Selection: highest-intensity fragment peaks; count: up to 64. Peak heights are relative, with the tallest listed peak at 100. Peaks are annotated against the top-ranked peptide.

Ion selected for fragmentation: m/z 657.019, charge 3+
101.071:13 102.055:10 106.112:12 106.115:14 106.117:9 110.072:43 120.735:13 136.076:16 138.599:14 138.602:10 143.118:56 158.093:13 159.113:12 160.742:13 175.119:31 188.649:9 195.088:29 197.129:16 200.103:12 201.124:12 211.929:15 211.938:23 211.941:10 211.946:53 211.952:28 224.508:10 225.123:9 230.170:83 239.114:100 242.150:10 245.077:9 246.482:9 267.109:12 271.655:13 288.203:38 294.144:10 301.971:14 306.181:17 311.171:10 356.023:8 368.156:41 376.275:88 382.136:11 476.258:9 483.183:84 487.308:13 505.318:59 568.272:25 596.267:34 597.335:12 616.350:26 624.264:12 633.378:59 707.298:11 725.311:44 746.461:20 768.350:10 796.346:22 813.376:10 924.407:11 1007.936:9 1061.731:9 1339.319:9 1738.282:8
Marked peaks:
| m/z | ion |
|---|---|
| 376.275 | y1 |
| 505.318 | y2 |
| 633.378 | y3 |
| 746.461 | y4 |
| 239.114 | b2 |
| 368.156 | b3 |
| 483.183 | b4 |
| 596.267 | b5 |
| 725.311 | b6 |
| 796.346 | b7 |
| 924.407 | b8 |
| 487.308 | y2-18 |
| 616.350 | y3-17 |
| 707.298 | b6-18 |
| 568.272 | a5 |
| 768.350 | a7 |
| 200.103 | AQ internal |
| 201.124 | IS internal |
| 242.150 | QI internal |
| 245.077 | ED internal |
| 267.109 | HE internal |
| 382.136 | HED internal |
| 101.071 | immonium Q |
| 102.055 | immonium E |
| 110.072 | immonium H |
| 230.170 | cleaved tag |
Proposed sequence: THEDIEAQISVIQEK[TMT6plex]
Certainty: 0.99
Chemical formula: C82[13C]4H142N21[15N]O30
Intensity explained: 58%
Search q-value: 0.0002
From protein: Splicing factor 3B subunit 1 (Sf3b1, Q9VPR5)
Protein's organism: Drosophila melanogaster

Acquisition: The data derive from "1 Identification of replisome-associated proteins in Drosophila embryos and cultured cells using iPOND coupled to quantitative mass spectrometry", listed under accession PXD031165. The sample was obtained from Drosophila melanogaster. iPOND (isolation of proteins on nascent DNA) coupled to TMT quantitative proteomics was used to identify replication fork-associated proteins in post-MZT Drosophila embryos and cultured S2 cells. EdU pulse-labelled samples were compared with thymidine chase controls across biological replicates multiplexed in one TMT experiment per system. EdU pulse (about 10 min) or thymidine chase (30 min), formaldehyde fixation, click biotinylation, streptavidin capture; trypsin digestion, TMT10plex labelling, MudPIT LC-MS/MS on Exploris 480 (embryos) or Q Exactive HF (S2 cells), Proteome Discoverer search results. Sample details: material: whole embryos; time: 3-5 h after egg laying (post-MZT); extract: iPOND streptavidin pull-down of EdU-labelled nascent chromatin; multiplexed conditions: EdU pulse and thymidine chase replicates. Proteolysis: trypsin. The technique used to fragment the peptides was HCD.